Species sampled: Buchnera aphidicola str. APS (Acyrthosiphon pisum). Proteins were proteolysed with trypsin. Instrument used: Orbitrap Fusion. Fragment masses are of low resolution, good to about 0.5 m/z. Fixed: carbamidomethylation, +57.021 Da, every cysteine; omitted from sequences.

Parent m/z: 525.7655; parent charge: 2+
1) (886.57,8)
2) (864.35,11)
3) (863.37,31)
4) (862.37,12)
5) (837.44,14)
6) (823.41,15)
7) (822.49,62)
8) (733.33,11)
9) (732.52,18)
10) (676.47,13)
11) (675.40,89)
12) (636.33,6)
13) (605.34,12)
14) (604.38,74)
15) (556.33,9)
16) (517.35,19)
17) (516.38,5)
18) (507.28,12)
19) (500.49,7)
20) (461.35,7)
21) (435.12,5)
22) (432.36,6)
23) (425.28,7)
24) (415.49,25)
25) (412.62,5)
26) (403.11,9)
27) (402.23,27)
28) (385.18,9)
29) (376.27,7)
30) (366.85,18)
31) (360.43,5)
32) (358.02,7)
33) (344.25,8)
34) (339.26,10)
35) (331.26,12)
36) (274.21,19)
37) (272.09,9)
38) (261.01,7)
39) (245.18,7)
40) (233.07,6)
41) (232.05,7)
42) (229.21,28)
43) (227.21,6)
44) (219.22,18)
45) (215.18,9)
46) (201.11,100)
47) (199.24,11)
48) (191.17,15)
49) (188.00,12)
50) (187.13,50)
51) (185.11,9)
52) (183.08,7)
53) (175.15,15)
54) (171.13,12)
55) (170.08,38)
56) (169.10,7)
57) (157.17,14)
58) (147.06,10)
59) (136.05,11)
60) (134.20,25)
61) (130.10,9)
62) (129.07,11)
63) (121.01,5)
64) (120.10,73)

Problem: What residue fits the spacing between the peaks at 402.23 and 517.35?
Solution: Here the gap is 115.12, a match for aspartate (D) with its residue mass of 115.03.

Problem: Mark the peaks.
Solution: 175.15 -> y1 | 402.23 -> y3 | 517.35 -> y4 | 604.38 -> y5 | 675.40 -> y6 | 822.49 -> y7 | 229.21 -> b2 | 376.27 -> b3 | 157.17 -> y1-H2O | 516.38 -> b5-H2O | 201.11 -> a2 | 120.10 -> imm(F) | 403.11 -> y3 isotope | 605.34 -> y5 isotope | 676.47 -> y6 isotope | 823.41 -> y7 isotope

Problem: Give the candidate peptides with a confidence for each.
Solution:
- DLFASDLNR, probability 99%

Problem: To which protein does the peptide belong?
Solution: Glucose-6-phosphate isomerase (pgi, P57636), residues 29 to 37.

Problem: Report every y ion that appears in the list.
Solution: y1, y3, y4, y5, y6 and y7.

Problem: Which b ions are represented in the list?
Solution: b2 and b3.

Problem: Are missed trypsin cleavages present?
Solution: Missed sites: 0.